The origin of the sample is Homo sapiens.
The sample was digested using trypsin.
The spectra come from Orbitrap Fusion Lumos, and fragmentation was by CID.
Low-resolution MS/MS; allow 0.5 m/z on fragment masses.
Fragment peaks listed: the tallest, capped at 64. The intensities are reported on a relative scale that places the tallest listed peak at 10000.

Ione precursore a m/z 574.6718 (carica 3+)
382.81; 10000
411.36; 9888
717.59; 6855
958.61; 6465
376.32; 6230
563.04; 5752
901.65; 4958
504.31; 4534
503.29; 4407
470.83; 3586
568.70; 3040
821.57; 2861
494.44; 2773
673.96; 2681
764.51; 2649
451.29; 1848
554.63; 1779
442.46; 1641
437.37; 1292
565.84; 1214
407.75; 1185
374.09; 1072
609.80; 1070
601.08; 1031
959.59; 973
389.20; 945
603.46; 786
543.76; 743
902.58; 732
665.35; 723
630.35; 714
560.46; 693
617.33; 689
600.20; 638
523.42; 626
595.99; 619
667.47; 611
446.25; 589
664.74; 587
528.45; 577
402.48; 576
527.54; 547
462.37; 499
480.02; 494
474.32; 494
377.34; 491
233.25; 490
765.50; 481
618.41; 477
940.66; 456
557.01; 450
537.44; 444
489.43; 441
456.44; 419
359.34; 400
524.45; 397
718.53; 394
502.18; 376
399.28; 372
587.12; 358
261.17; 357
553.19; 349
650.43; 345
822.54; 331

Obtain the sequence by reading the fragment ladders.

Since the precursor at m/z 574.6718 has charge 3+, its neutral mass is 1720.994 Da.

y series from the C-terminal end, starting value H2O + H+ (19.018):
y1 376.32: +357.30 = K(+229.16)
y2 504.31: +127.99 = Q
y3 667.47: +163.16 = Y
y4 764.51: +97.04 = P
y5 821.57: +57.06 = G
Remainder from the last y ion to MH+: 900.43 = an unresolved gap

b series, read from the N-terminus, starting from a proton (1.007):
b2 456.44: +455.43 = a gap consistent with E + P, or L/I + L/I, after taking off the terminal +229.16
b3 603.46: +147.02 = F
b4 717.59: +114.13 = N
b6 901.65: +184.06 = a gap consistent with A + L/I, or P + S
b7 958.61: +56.96 = G

Together the steps give {455.43}FN{184.06}GPYQK(tmt), with each open stretch written as its mass.

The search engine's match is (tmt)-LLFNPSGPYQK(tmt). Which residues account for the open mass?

455.43 Da is (tmt)-LL, whose residues add up to 455.331.
184.06 Da is PS, whose residues add up to 184.085.
Calculated mass 1720.992 Da; observed 1720.994 Da.

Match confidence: 0.99
What each peak is: 376.32 = y1; 377.34 = y1 M+1; 382.81 = y4^2; 407.75 = b5^2; 411.36 = y5^2; 442.46 = b6-H2O^2; 451.29 = b6^2; 456.44 = b2; 470.83 = b7-H2O^2; 494.44 = y7-H2O^2; 503.29 = y7^2; 504.31 = y2; 528.45 = b8^2; 560.46 = y8^2; 568.70 = precursor-H2O^3; 601.08 = b9-H2O^2; 603.46 = b3; 609.80 = b9^2; 650.43 = y3-NH3; 667.47 = y3; 673.96 = b10^2; 717.59 = b4; 718.53 = b4 M+1; 764.51 = y4; 765.50 = y4 M+1; 821.57 = y5; 822.54 = y5 M+1; 901.65 = b6; 902.58 = b6 M+1; 958.61 = b7; 959.59 = b7 M+1